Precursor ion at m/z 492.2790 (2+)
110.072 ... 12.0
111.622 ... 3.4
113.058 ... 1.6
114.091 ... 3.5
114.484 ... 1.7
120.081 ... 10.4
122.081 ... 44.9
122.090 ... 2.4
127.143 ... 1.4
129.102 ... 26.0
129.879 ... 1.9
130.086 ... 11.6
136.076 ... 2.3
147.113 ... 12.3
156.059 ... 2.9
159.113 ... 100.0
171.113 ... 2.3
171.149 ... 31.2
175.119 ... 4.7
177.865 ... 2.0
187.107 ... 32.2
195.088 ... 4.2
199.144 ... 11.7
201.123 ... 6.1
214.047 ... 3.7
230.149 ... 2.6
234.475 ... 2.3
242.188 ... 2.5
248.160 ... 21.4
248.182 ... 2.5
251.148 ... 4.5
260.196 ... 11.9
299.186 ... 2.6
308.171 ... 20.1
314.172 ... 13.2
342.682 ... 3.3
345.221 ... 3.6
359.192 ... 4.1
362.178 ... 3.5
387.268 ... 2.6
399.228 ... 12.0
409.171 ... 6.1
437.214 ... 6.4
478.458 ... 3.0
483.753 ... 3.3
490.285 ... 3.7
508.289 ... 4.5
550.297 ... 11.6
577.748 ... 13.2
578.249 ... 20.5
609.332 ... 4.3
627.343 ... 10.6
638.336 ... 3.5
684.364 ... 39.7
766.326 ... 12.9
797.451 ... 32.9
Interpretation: SVIGHLQ[Deamidated]TK (high, 99%)
Mods: deamidation on Q7; Monoisotopic mass: 982.5447 Da; Bond coverage: 6 of 8; Source protein: Isocitrate dehydrogenase [NAD] subunit beta, mitochondrial (IDH3B, O43837); Species: Homo sapiens; Order not shown by the fragments: S1-V2, L6-Q7
Assigned peaks:
y1: 147.113
y2: 248.160
y4: 490.285
y5: 627.343
y5++: 314.172
y6: 684.364
y6++: 342.682
y7: 797.451
y7++: 399.228
b2: 187.107
y1-H2O: 129.102
y1-NH3: 130.086
y2-H2O: 230.149
y3-H2O: 359.192
y5-H2O: 609.332
a2: 159.113
int(IG): 171.113
int(GH): 195.088
int(HL): 251.148
int(IGH): 308.171
int(GHLQ[Deamidated]): 437.214
immonium H: 110.072

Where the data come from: Source organism: Homo sapiens. Proteins were digested with trypsin. The technique used to fragment the peptides was HCD.